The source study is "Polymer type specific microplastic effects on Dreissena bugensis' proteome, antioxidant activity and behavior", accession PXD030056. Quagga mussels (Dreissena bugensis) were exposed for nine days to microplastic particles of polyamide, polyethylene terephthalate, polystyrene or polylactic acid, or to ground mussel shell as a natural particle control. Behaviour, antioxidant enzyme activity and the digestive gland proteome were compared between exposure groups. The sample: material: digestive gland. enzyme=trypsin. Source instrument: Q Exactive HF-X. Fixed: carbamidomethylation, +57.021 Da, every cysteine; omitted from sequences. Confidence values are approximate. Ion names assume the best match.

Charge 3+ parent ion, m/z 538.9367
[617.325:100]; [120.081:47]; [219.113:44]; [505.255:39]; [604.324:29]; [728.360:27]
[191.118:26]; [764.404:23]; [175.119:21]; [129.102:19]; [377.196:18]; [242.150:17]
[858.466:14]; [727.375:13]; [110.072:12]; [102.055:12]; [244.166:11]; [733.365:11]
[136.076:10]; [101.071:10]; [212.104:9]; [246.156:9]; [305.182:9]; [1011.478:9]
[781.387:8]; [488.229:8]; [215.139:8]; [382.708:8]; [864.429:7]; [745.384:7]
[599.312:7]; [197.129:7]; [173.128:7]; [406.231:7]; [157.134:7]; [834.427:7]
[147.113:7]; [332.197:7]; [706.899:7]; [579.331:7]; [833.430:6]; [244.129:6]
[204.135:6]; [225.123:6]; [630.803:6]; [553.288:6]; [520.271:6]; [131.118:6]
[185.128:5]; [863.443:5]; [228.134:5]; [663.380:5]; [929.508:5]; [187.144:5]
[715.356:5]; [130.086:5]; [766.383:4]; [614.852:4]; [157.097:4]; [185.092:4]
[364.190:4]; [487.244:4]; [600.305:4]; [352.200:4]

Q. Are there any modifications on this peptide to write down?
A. No.

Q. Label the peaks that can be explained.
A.
  175.12 y1
  246.16 y2
  377.20 y3
  505.26 y4
  604.32 y5
  733.37 y6
  834.43 y7
  215.14 b2
  352.20 b3
  579.33 b6
  781.39 b8
  1011.48 b10
  487.24 y4-H2O
  488.23 y4-NH3
  715.36 y6-H2O
  197.13 b2-H2O
  864.43 b9-H2O
  187.14 a2
  228.13 internal GGL
  101.07 Imm-Q
  102.06 Imm-E
  110.07 Imm-H

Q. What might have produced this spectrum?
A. ITHGGLSDTEVQMAR 0.99

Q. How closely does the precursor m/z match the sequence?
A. The expected m/z is 538.9350, making the error +3.2 ppm.

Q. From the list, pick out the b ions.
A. b2, b3, b6, b8 and b10.

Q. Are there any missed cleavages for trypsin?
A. The peptide contains none.